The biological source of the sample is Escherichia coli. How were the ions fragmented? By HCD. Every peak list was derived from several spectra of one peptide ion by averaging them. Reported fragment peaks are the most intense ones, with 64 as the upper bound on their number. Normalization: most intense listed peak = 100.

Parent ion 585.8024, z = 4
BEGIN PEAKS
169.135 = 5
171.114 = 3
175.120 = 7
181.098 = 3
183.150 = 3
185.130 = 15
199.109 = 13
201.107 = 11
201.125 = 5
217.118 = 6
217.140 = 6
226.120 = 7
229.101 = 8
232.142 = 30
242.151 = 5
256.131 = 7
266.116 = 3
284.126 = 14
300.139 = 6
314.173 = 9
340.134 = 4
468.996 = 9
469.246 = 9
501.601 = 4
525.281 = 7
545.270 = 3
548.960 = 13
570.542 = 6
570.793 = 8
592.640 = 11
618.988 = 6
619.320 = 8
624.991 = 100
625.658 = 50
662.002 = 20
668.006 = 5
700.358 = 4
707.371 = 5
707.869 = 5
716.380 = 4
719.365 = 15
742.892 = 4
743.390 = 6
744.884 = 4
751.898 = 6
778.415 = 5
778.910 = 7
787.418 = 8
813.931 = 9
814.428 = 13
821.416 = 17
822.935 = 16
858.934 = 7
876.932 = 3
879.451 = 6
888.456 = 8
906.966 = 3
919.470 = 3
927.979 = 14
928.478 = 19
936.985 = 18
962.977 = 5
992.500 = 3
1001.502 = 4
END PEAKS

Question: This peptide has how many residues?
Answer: It has 22 residues.

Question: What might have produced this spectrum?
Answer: ALGPEPMAAAYVQPSRRPTDGR
Est. probability: 99%

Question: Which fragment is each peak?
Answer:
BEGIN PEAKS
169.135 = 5 unknown
171.114 = 3 int. LG
175.120 = 7 y1
181.098 = 3 int. PT-18
183.150 = 3 unknown
185.130 = 15 b2
199.109 = 13 int. PT
201.107 = 11 int. PM-28
201.125 = 5 unknown
217.118 = 6 unknown
217.140 = 6 unknown
226.120 = 7 int. QP
229.101 = 8 int. PM
232.142 = 30 y2
242.151 = 5 b3
256.131 = 7 unknown
266.116 = 3 int. GPE-18
284.126 = 14 int. GPE
300.139 = 6 int. PMA
314.173 = 9 unknown
340.134 = 4 unknown
468.996 = 9 unknown
469.246 = 9 unknown
501.601 = 4 y13^3+
525.281 = 7 y14^3+
545.270 = 3 y5
548.960 = 13 y15^3+
570.542 = 6 unknown
570.793 = 8 unknown
592.640 = 11 y16^3+
618.988 = 6 unknown
619.320 = 8 unknown
624.991 = 100 y17^3+
625.658 = 50 unknown
662.002 = 20 unknown
668.006 = 5 y18^3+
700.358 = 4 y19^3+
707.371 = 5 y12-18^2+
707.869 = 5 y12-17^2+
716.380 = 4 y12^2+
719.365 = 15 y20^3+
742.892 = 4 y13-18^2+
743.390 = 6 y13-17^2+
744.884 = 4 unknown
751.898 = 6 y13^2+
778.415 = 5 y14-18^2+
778.910 = 7 y14-17^2+
787.418 = 8 y14^2+
813.931 = 9 y15-18^2+
814.428 = 13 y15-17^2+
821.416 = 17 unknown
822.935 = 16 y15^2+
858.934 = 7 unknown
876.932 = 3 unknown
879.451 = 6 y16-18^2+
888.456 = 8 y16^2+
906.966 = 3 unknown
919.470 = 3 unknown
927.979 = 14 y17-18^2+
928.478 = 19 y17-17^2+
936.985 = 18 y17^2+
962.977 = 5 unknown
992.500 = 3 y18-18^2+
1001.502 = 4 y18^2+
END PEAKS

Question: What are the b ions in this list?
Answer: b2 and b3.

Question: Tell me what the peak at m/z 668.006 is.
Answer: m/z 668.006, ion y18^3+, the last 18 residues (EPMAAAYVQPSRRPTDGR), charge 3+.

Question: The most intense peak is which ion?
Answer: Ion y17^3+ is the peak at m/z 624.991: the last 17 residues (PMAAAYVQPSRRPTDGR), charge 3+.